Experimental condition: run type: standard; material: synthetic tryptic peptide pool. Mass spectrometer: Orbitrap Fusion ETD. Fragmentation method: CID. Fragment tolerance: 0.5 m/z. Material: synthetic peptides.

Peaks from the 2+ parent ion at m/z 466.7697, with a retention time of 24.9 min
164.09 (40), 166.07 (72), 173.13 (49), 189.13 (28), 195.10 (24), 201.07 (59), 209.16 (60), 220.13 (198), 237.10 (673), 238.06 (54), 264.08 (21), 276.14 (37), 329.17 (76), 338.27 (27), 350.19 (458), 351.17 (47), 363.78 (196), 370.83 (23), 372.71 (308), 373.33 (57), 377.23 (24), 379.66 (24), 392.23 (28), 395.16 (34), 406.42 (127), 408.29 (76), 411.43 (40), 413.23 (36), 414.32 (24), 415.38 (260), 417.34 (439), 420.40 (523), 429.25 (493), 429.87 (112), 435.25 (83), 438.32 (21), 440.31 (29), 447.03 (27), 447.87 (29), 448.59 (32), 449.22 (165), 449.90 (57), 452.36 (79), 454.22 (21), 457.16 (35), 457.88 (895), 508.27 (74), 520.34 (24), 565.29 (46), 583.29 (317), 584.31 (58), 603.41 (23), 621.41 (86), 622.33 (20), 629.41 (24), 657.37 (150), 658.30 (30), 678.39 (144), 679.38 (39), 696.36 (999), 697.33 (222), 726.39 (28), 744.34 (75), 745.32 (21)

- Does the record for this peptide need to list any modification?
  None to report.

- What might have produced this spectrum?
  VHLIGHSLG
Conf.: near certain

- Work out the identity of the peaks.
  y7	696.36
prec-H2O^2+	457.88
b2	237.10
b8^2+	429.25
b3	350.19
y8^2+	417.34
y6	583.29
b7^2+	372.71
y7 isotope	697.33
b2-NH3	220.13
b7-H2O^2+	363.78
b6	657.37
y7-H2O	678.39
a4	435.25
b7	744.34
a2	209.16
y6 isotope	584.31
b3 isotope	351.17
y6-H2O	565.29
y7-H2O isotope	679.38
y3	276.14
y4	413.23
y4-H2O	395.16
b6 isotope	658.30
b7-H2O	726.39
y2	189.13
b5	520.34
a6	629.41
b7 isotope	745.32

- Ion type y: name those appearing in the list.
  y2, y3, y4, y6, y7 and y8.

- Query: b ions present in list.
  b2, b3, b5, b6, b7 and b8.